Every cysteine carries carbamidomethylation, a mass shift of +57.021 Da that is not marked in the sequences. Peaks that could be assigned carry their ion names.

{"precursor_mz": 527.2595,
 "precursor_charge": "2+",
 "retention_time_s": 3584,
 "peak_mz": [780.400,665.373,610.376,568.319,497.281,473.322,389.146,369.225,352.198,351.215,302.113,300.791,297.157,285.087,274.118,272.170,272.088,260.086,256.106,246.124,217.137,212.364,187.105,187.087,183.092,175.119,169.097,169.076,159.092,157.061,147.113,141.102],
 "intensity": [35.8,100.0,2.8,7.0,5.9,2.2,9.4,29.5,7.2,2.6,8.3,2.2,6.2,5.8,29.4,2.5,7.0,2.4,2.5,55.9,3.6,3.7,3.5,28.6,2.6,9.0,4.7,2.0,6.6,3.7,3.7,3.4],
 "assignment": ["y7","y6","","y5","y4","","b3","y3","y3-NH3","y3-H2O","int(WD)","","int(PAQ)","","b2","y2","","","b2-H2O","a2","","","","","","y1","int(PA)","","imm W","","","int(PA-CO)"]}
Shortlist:
1) SWDPAQPPR, 0.99
Modifications: none
Molecular formula: C47H68N14O14
Error: +0.5 ppm
Matched intensity: 82%
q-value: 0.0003
Neutral mass: 1052.504 Da
Stretches of unproven order: S1-W2

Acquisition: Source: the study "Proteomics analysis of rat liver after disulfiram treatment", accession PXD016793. The biological source of the sample is Rattus norvegicus. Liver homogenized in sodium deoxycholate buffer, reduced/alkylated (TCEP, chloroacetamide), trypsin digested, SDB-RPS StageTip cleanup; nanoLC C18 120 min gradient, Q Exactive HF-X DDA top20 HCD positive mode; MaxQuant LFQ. Experimental condition: strain: Sprague-Dawley; material: liver; treatment: none (standard diet alone); dose: 0 mg/kg body weight; medium: standard diet; time: 12 weeks. Peptides were generated by digestion with trypsin. Peptide fragmentation: HCD.